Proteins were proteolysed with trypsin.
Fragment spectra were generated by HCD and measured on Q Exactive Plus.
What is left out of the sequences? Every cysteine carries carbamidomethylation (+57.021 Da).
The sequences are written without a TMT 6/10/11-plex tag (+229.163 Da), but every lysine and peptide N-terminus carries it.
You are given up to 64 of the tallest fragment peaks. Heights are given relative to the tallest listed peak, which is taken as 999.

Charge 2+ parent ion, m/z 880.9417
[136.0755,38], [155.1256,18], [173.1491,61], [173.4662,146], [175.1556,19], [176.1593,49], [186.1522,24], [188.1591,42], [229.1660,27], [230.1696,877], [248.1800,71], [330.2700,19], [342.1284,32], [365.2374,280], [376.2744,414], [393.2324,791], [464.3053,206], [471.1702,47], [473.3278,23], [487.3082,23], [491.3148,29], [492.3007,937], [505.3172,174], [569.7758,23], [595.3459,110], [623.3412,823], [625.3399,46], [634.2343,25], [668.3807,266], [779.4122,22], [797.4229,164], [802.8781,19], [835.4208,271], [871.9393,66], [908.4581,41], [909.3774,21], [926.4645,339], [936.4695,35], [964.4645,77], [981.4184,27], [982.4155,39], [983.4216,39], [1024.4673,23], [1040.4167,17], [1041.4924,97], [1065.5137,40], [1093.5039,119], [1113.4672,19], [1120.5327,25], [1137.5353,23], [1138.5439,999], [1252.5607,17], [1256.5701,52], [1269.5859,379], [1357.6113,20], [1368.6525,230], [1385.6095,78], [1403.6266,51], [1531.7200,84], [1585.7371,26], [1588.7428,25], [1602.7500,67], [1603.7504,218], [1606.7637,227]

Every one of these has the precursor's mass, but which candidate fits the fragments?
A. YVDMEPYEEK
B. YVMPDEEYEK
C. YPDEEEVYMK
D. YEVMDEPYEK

The answer is B. Matched fragment ions of the b and y series: 10 for A, 18 for B, 4 for C and 8 for D.

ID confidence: near certain, 99%
Matched peaks:
376.2744  y1
505.3172  y2
668.3807  y3
797.4229  y4
926.4645  y5
1041.4924  y6
1138.5439  y7
569.7758  y7++
1269.5859  y8
1368.6525  y9
393.2324  b1
492.3007  b2
623.3412  b3
835.4208  b5
964.4645  b6
1093.5039  b7
1256.5701  b8
1385.6095  b9
487.3082  y2-H2O
779.4122  y4-H2O
908.4581  y5-H2O
1024.4673  y6-NH3
1120.5327  y7-H2O
1252.5607  y8-NH3
365.2374  a1
464.3053  a2
595.3459  a3
936.4695  a6
1065.5137  a7
1357.6113  a9
871.9393  precursor-H2O++
342.1284  internal PDE
471.1702  internal PDEE
634.2343  internal PDEEY
136.0755  immonium Y
230.1696  whole tag